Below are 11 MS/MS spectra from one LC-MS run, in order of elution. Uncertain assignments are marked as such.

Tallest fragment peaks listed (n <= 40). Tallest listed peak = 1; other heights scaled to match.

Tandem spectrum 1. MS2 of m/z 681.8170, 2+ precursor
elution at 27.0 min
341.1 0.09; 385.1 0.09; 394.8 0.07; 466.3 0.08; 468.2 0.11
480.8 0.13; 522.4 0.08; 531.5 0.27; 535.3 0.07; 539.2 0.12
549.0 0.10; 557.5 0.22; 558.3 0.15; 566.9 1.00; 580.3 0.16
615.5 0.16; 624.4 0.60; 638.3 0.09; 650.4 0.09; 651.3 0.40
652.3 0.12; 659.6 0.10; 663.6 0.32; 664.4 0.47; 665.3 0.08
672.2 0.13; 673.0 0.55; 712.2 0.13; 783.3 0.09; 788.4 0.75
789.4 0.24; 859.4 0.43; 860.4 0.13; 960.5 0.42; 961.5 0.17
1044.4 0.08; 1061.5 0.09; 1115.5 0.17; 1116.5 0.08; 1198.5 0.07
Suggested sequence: N(+0.98)DATTAHANFATK (99%)
Calculated mass: 1361.6212 Da
Precursor error: -1.3 ppm
Cleavages seen: 11 of 12
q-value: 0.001
Precursor neutral mass: 1361.619 Da
Fragment ions:
341.1 0.09 [?]; 385.1 0.09 [b4-H2O]; 394.8 0.07 [y7++]; 466.3 0.08 [y4]; 468.2 0.11 [?]
480.8 0.13 [y9++]; 522.4 0.08 [y10-H2O++]; 531.5 0.27 [y10++]; 535.3 0.07 [?]; 539.2 0.12 [?]
549.0 0.10 [?]; 557.5 0.22 [?]; 558.3 0.15 [?]; 566.9 1.00 [y11++]; 580.3 0.16 [y5]
615.5 0.16 [y12-H2O++]; 624.4 0.60 [y12++]; 638.3 0.09 [?]; 650.4 0.09 [?]; 651.3 0.40 [y6]
652.3 0.12 [y6 isotope]; 659.6 0.10 [?]; 663.6 0.32 [?]; 664.4 0.47 [?]; 665.3 0.08 [?]
672.2 0.13 [?]; 673.0 0.55 [parent-H2O++]; 712.2 0.13 [b7]; 783.3 0.09 [b8]; 788.4 0.75 [y7]
789.4 0.24 [y7 isotope]; 859.4 0.43 [y8]; 860.4 0.13 [y8 isotope]; 960.5 0.42 [y9]; 961.5 0.17 [y9 isotope]
1044.4 0.08 [b10]; 1061.5 0.09 [y10]; 1115.5 0.17 [b11]; 1116.5 0.08 [b11 isotope]; 1198.5 0.07 [b12-H2O]

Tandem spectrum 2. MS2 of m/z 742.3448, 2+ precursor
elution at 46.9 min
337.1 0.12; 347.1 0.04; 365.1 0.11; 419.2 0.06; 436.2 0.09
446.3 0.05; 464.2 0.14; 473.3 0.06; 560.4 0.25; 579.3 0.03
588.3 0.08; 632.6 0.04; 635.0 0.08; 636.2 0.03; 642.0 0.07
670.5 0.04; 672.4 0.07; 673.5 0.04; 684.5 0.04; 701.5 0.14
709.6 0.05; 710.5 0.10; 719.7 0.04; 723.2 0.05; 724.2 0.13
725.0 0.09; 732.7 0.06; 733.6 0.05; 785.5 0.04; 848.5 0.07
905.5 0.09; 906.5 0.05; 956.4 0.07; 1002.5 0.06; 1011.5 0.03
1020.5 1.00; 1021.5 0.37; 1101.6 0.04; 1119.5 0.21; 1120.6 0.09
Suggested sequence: SGGYVN(+0.98)GM(+15.99)LDNIAR (99%)
Calculated mass: 1482.6773 Da
Precursor error: -1.5 ppm
Cleavages seen: 9 of 13
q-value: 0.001
Precursor neutral mass: 1482.675 Da
Fragment ions:
337.1 0.12 [a4]; 347.1 0.04 [b4-H2O]; 365.1 0.11 [b4]; 419.2 0.06 [?]; 436.2 0.09 [a5]
446.3 0.05 [b5-H2O]; 464.2 0.14 [b5]; 473.3 0.06 [y4]; 560.4 0.25 [y10++]; 579.3 0.03 [b6]
588.3 0.08 [y5]; 632.6 0.04 [?]; 635.0 0.08 [?]; 636.2 0.03 [?]; 642.0 0.07 [y11++]
670.5 0.04 [y12++]; 672.4 0.07 [?]; 673.5 0.04 [?]; 684.5 0.04 [y6-NH3]; 701.5 0.14 [y6]
709.6 0.05 [?]; 710.5 0.10 [?]; 719.7 0.04 [?]; 723.2 0.05 [?]; 724.2 0.13 [?]
725.0 0.09 [?]; 732.7 0.06 [?]; 733.6 0.05 [?]; 785.5 0.04 [?]; 848.5 0.07 [y7]
905.5 0.09 [y8]; 906.5 0.05 [y8 isotope]; 956.4 0.07 [?]; 1002.5 0.06 [y9-H2O]; 1011.5 0.03 [b10]
1020.5 1.00 [y9]; 1021.5 0.37 [y9 isotope]; 1101.6 0.04 [y10-H2O]; 1119.5 0.21 [y10]; 1120.6 0.09 [y10 isotope]

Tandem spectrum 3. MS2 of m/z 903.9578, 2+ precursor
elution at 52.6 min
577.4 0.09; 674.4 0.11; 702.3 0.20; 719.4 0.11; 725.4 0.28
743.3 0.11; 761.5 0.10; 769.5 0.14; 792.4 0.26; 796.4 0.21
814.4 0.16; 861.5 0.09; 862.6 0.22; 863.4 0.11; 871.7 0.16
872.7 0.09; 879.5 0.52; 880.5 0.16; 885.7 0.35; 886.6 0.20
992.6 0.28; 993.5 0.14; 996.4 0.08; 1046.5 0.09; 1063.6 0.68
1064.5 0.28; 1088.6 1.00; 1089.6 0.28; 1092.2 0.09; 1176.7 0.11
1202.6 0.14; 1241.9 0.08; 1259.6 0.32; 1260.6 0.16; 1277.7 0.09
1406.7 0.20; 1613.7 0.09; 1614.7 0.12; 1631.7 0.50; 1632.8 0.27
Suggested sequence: AAEEGATIALSNTAM(+15.99)ALR via the M+1 peak (90%)
Calculated mass: 1804.8989 Da
Cleavages seen: 8 of 17
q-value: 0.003
Precursor neutral mass: 1805.901 Da (M+1 peak)
Fragment ions:
577.4 0.09 [y5]; 674.4 0.11 [?]; 702.3 0.20 [?]; 719.4 0.11 [?]; 725.4 0.28 [b8-H2O]
743.3 0.11 [b8]; 761.5 0.10 [?]; 769.5 0.14 [?]; 792.4 0.26 [y7]; 796.4 0.21 [b9-H2O]
814.4 0.16 [b9]; 861.5 0.09 [y8-H2O]; 862.6 0.22 [?]; 863.4 0.11 [?]; 871.7 0.16 [?]
872.7 0.09 [?]; 879.5 0.52 [y8]; 880.5 0.16 [y8 isotope]; 885.7 0.35 [?]; 886.6 0.20 [?]
992.6 0.28 [y9]; 993.5 0.14 [y9 isotope]; 996.4 0.08 [b11-H2O]; 1046.5 0.09 [y10-NH3]; 1063.6 0.68 [y10]
1064.5 0.28 [y10 isotope]; 1088.6 1.00 [?]; 1089.6 0.28 [?]; 1092.2 0.09 [?]; 1176.7 0.11 [y11]
1202.6 0.14 [?]; 1241.9 0.08 [?]; 1259.6 0.32 [?]; 1260.6 0.16 [?]; 1277.7 0.09 [y12]
1406.7 0.20 [?]; 1613.7 0.09 [?]; 1614.7 0.12 [b17-NH3]; 1631.7 0.50 [b17]; 1632.8 0.27 [b17 isotope]

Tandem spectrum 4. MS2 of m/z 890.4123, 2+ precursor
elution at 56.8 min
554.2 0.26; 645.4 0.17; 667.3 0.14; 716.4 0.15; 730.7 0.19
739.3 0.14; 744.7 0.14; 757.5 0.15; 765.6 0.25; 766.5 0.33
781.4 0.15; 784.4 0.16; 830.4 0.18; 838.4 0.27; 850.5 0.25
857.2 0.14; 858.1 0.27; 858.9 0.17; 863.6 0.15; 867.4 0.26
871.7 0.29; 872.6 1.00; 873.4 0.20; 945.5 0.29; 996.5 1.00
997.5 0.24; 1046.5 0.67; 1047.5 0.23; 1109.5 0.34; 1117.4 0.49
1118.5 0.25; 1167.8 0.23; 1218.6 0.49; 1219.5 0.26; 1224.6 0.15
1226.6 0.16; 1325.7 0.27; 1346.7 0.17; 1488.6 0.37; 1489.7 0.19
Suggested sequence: unassigned
Precursor neutral mass: 1778.810 Da

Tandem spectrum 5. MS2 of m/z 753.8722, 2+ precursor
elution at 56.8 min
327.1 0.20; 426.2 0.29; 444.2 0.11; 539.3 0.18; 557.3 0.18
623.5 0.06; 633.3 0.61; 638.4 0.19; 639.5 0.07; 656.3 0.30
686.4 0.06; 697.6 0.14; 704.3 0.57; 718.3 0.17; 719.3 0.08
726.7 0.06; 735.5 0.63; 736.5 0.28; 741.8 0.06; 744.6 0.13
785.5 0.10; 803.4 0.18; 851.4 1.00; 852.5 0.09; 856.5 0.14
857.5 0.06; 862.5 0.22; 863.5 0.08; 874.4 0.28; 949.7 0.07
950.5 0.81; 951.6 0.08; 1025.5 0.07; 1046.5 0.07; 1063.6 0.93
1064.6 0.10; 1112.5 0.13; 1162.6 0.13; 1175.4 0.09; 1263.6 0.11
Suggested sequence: DQTVIVFAN(+0.98)GENAK (85%) or DQTVIVFANGEN(+0.98)AK (5%)
Positional isomers that this scan does not fully resolve.
Calculated mass: 1505.7362 Da
Precursor error: -4.2 ppm
Cleavages seen: 8 of 13
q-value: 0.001
Precursor neutral mass: 1505.730 Da
Fragment ions, assuming the first:
327.1 0.20 [b3-H2O]; 426.2 0.29 [b4-H2O]; 444.2 0.11 [b4]; 539.3 0.18 [b5-H2O]; 557.3 0.18 [b5]
623.5 0.06 [y12-H2O++]; 633.3 0.61 [y6]; 638.4 0.19 [b6-H2O]; 639.5 0.07 [b6-H2O isotope]; 656.3 0.30 [b6]
686.4 0.06 [y7-H2O]; 697.6 0.14 [?]; 704.3 0.57 [y7]; 718.3 0.17 [?]; 719.3 0.08 [?]
726.7 0.06 [?]; 735.5 0.63 [?]; 736.5 0.28 [?]; 741.8 0.06 [?]; 744.6 0.13 [?]
785.5 0.10 [b7-H2O]; 803.4 0.18 [b7]; 851.4 1.00 [y8]; 852.5 0.09 [y8 isotope]; 856.5 0.14 [b8-H2O]
857.5 0.06 [?]; 862.5 0.22 [?]; 863.5 0.08 [?]; 874.4 0.28 [b8]; 949.7 0.07 [?]
950.5 0.81 [y9]; 951.6 0.08 [y9 isotope]; 1025.5 0.07 [?]; 1046.5 0.07 [?]; 1063.6 0.93 [y10]
1064.6 0.10 [y10 isotope]; 1112.5 0.13 [?]; 1162.6 0.13 [y11]; 1175.4 0.09 [b11]; 1263.6 0.11 [y12]

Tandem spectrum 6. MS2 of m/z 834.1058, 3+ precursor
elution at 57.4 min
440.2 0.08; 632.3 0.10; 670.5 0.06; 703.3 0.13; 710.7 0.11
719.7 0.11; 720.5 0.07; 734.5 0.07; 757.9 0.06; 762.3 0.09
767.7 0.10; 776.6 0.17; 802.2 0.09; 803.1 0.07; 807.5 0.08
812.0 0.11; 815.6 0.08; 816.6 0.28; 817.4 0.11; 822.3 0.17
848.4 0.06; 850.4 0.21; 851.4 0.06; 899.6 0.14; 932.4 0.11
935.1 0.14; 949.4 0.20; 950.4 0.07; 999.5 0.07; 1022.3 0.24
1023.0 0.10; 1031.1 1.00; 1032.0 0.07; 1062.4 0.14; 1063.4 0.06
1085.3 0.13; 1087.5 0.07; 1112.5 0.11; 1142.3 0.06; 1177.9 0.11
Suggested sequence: GAVVLPN(+0.98)GTGKDQTVIVFANGENAK (80%)
Precursor neutral mass: 2499.296 Da
Fragment ions:
440.2 0.08 [b5]; 632.3 0.10 [y6]; 670.5 0.06 [b14++]; 703.3 0.13 [y7]; 710.7 0.11 [?]
719.7 0.11 [?]; 720.5 0.07 [?]; 734.5 0.07 [?]; 757.9 0.06 [?]; 762.3 0.09 [?]
767.7 0.10 [?]; 776.6 0.17 [b16++]; 802.2 0.09 [?]; 803.1 0.07 [?]; 807.5 0.08 [?]
812.0 0.11 [?]; 815.6 0.08 [?]; 816.6 0.28 [?]; 817.4 0.11 [?]; 822.3 0.17 [?]
848.4 0.06 [?]; 850.4 0.21 [y8]; 851.4 0.06 [y8 isotope]; 899.6 0.14 [b18++]; 932.4 0.11 [y9-NH3]
935.1 0.14 [b19++]; 949.4 0.20 [y9]; 950.4 0.07 [y9 isotope]; 999.5 0.07 [?]; 1022.3 0.24 [?]
1023.0 0.10 [?]; 1031.1 1.00 [y20++]; 1032.0 0.07 [?]; 1062.4 0.14 [?]; 1063.4 0.06 [?]
1085.3 0.13 [b22++]; 1087.5 0.07 [y21++]; 1112.5 0.11 [?]; 1142.3 0.06 [b23++]; 1177.9 0.11 [b24++ or y23-H2O++]

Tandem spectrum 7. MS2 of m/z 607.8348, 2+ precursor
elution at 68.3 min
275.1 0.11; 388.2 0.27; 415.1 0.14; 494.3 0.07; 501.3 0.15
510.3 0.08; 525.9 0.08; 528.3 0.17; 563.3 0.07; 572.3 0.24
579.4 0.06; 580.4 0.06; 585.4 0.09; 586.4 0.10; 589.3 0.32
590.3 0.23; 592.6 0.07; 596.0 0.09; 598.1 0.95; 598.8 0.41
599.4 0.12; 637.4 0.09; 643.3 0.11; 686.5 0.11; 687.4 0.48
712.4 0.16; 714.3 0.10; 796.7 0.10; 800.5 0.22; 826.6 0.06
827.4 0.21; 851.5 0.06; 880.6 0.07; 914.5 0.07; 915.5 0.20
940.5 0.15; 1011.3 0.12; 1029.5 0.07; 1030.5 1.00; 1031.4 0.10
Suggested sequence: AIDDLN(+0.98)AIIAGK (99%)
Calculated mass: 1213.6554 Da
Precursor error: -0.3 ppm
Cleavages seen: 8 of 11
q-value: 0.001
Precursor neutral mass: 1213.655 Da
Fragment ions:
275.1 0.11 [y3]; 388.2 0.27 [y4]; 415.1 0.14 [b4]; 494.3 0.07 [?]; 501.3 0.15 [y5]
510.3 0.08 [b5-H2O]; 525.9 0.08 [?]; 528.3 0.17 [b5]; 563.3 0.07 [y11-H2O++]; 572.3 0.24 [y6]
579.4 0.06 [?]; 580.4 0.06 [?]; 585.4 0.09 [?]; 586.4 0.10 [?]; 589.3 0.32 [?]
590.3 0.23 [?]; 592.6 0.07 [?]; 596.0 0.09 [?]; 598.1 0.95 [?]; 598.8 0.41 [parent-H2O++]
599.4 0.12 [?]; 637.4 0.09 [?]; 643.3 0.11 [b6]; 686.5 0.11 [?]; 687.4 0.48 [y7]
712.4 0.16 [?]; 714.3 0.10 [b7]; 796.7 0.10 [?]; 800.5 0.22 [y8]; 826.6 0.06 [?]
827.4 0.21 [b8]; 851.5 0.06 [?]; 880.6 0.07 [?]; 914.5 0.07 [?]; 915.5 0.20 [y9]
940.5 0.15 [b9]; 1011.3 0.12 [?]; 1029.5 0.07 [?]; 1030.5 1.00 [y10]; 1031.4 0.10 [y10 isotope]

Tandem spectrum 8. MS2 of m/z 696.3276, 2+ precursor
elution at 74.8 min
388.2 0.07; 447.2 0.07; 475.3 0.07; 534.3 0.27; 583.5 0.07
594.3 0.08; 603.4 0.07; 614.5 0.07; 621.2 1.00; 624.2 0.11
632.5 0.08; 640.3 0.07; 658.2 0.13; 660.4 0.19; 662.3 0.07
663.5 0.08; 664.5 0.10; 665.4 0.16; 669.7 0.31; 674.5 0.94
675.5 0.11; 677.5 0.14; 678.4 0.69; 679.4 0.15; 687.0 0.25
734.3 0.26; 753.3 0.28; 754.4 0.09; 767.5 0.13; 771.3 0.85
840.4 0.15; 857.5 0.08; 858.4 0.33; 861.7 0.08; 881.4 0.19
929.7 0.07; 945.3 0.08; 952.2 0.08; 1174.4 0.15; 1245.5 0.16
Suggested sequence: FESFFLSSTQAQ (99%)
Calculated mass: 1390.6405 Da
Precursor error: +0.1 ppm
Cleavages seen: 7 of 11
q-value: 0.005
Precursor neutral mass: 1390.641 Da
Fragment ions:
388.2 0.07 [?]; 447.2 0.07 [y4]; 475.3 0.07 [?]; 534.3 0.27 [y5]; 583.5 0.07 [?]
594.3 0.08 [?]; 603.4 0.07 [?]; 614.5 0.07 [?]; 621.2 1.00 [y6]; 624.2 0.11 [?]
632.5 0.08 [?]; 640.3 0.07 [b5-H2O]; 658.2 0.13 [b5]; 660.4 0.19 [?]; 662.3 0.07 [?]
663.5 0.08 [?]; 664.5 0.10 [?]; 665.4 0.16 [?]; 669.7 0.31 [?]; 674.5 0.94 [?]
675.5 0.11 [?]; 677.5 0.14 [?]; 678.4 0.69 [?]; 679.4 0.15 [?]; 687.0 0.25 [?]
734.3 0.26 [y7]; 753.3 0.28 [b6-H2O]; 754.4 0.09 [b6-H2O isotope]; 767.5 0.13 [?]; 771.3 0.85 [b6]
840.4 0.15 [b7-H2O]; 857.5 0.08 [?]; 858.4 0.33 [b7]; 861.7 0.08 [?]; 881.4 0.19 [y8]
929.7 0.07 [?]; 945.3 0.08 [b8]; 952.2 0.08 [?]; 1174.4 0.15 [b10]; 1245.5 0.16 [b11]

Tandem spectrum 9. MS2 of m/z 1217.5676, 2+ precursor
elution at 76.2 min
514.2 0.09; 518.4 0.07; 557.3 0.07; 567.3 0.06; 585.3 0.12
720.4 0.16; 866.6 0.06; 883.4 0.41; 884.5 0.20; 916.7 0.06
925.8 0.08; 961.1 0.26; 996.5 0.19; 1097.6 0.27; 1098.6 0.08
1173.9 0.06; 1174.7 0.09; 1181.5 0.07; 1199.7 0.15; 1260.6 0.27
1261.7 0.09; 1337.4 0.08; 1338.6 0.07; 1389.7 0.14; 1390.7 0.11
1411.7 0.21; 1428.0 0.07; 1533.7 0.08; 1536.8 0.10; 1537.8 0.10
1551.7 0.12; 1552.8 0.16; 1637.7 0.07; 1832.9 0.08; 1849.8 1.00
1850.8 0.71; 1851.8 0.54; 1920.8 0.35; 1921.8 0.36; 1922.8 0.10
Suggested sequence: GLDEVAPN(+0.98)TFEYTIYSDGSNLK (95%)
Calculated mass: 2433.1224 Da
Precursor error: -0.7 ppm
Cleavages seen: 11 of 21
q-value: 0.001
Precursor neutral mass: 2433.121 Da
Fragment ions:
514.2 0.09 [b5]; 518.4 0.07 [y5]; 557.3 0.07 [a6]; 567.3 0.06 [b6-H2O]; 585.3 0.12 [b6]
720.4 0.16 [y7]; 866.6 0.06 [y8-NH3]; 883.4 0.41 [y8]; 884.5 0.20 [y8 isotope]; 916.7 0.06 [y16-H2O++]
925.8 0.08 [y16++]; 961.1 0.26 [y17++]; 996.5 0.19 [y9]; 1097.6 0.27 [y10]; 1098.6 0.08 [y10 isotope]
1173.9 0.06 [?]; 1174.7 0.09 [b11]; 1181.5 0.07 [?]; 1199.7 0.15 [?]; 1260.6 0.27 [y11]
1261.7 0.09 [y11 isotope]; 1337.4 0.08 [?]; 1338.6 0.07 [?]; 1389.7 0.14 [y12]; 1390.7 0.11 [y12 isotope]
1411.7 0.21 [?]; 1428.0 0.07 [?]; 1533.7 0.08 [b14-H2O]; 1536.8 0.10 [y13]; 1537.8 0.10 [y13 isotope]
1551.7 0.12 [b14]; 1552.8 0.16 [?]; 1637.7 0.07 [y14]; 1832.9 0.08 [y16-NH3]; 1849.8 1.00 [y16]
1850.8 0.71 [y16 isotope]; 1851.8 0.54 [?]; 1920.8 0.35 [y17]; 1921.8 0.36 [y17 isotope]; 1922.8 0.10 [?]

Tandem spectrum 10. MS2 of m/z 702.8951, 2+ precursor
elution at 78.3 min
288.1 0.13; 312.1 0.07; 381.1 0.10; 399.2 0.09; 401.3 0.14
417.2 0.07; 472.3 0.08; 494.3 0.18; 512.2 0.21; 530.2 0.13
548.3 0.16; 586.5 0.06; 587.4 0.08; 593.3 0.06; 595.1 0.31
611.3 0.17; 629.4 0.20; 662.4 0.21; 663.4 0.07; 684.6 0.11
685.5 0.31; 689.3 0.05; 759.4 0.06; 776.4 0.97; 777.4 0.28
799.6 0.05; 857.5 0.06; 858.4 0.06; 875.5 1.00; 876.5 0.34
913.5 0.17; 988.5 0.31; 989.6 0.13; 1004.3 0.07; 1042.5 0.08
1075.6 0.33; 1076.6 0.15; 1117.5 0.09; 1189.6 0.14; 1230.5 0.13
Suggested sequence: N(+0.98)TLSLVNNFIIR (95%)
Calculated mass: 1403.7773 Da
Precursor error: -1.2 ppm
Cleavages seen: 10 of 11
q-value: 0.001
Precursor neutral mass: 1403.776 Da
Fragment ions:
288.1 0.13 [y2]; 312.1 0.07 [b3-H2O]; 381.1 0.10 [?]; 399.2 0.09 [b4-H2O]; 401.3 0.14 [y3]
417.2 0.07 [b4]; 472.3 0.08 [?]; 494.3 0.18 [?]; 512.2 0.21 [b5-H2O]; 530.2 0.13 [b5]
548.3 0.16 [y4]; 586.5 0.06 [?]; 587.4 0.08 [?]; 593.3 0.06 [?]; 595.1 0.31 [y10++]
611.3 0.17 [b6-H2O]; 629.4 0.20 [b6]; 662.4 0.21 [y5]; 663.4 0.07 [y5 isotope]; 684.6 0.11 [?]
685.5 0.31 [?]; 689.3 0.05 [?]; 759.4 0.06 [y6-NH3]; 776.4 0.97 [y6]; 777.4 0.28 [y6 isotope]
799.6 0.05 [?]; 857.5 0.06 [?]; 858.4 0.06 [y7-NH3]; 875.5 1.00 [y7]; 876.5 0.34 [y7 isotope]
913.5 0.17 [?]; 988.5 0.31 [y8]; 989.6 0.13 [y8 isotope]; 1004.3 0.07 [b9]; 1042.5 0.08 [?]
1075.6 0.33 [y9]; 1076.6 0.15 [y9 isotope]; 1117.5 0.09 [b10]; 1189.6 0.14 [?]; 1230.5 0.13 [b11]

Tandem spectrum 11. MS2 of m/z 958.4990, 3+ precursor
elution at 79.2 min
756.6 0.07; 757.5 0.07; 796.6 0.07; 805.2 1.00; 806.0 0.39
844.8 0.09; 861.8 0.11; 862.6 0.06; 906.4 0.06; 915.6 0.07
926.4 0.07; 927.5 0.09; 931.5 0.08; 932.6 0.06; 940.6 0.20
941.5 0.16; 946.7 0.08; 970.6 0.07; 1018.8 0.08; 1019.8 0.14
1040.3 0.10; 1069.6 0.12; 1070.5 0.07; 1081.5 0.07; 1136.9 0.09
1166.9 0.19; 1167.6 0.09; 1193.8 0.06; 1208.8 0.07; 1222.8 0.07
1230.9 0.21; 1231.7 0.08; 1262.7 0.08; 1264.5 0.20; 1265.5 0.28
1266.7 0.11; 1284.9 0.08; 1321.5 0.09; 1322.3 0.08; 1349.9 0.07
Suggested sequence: SFASTQDVLSDLPGPSSN(+0.98)VQSLLALLGR (70%)
Precursor neutral mass: 2872.475 Da
Fragment ions:
756.6 0.07 [?]; 757.5 0.07 [?]; 796.6 0.07 [?]; 805.2 1.00 [y16++]; 806.0 0.39 [?]
844.8 0.09 [?]; 861.8 0.11 [y17++]; 862.6 0.06 [?]; 906.4 0.06 [?]; 915.6 0.07 [?]
926.4 0.07 [?]; 927.5 0.09 [?]; 931.5 0.08 [b9-H2O]; 932.6 0.06 [?]; 940.6 0.20 [?]
941.5 0.16 [?]; 946.7 0.08 [?]; 970.6 0.07 [y9]; 1018.8 0.08 [?]; 1019.8 0.14 [y20++]
1040.3 0.10 [?]; 1069.6 0.12 [y10]; 1070.5 0.07 [y10 isotope]; 1081.5 0.07 [?]; 1136.9 0.09 [?]
1166.9 0.19 [?]; 1167.6 0.09 [?]; 1193.8 0.06 [?]; 1208.8 0.07 [b24++]; 1222.8 0.07 [?]
1230.9 0.21 [?]; 1231.7 0.08 [?]; 1262.7 0.08 [?]; 1264.5 0.20 [b12]; 1265.5 0.28 [b25++]
1266.7 0.11 [?]; 1284.9 0.08 [y25++]; 1321.5 0.09 [b26++]; 1322.3 0.08 [?]; 1349.9 0.07 [?]

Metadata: The sample was digested using trypsin. Data were collected with CID fragmentation on LTQ Orbitrap Velos. The fragment scans are low resolution (about ±0.5 m/z).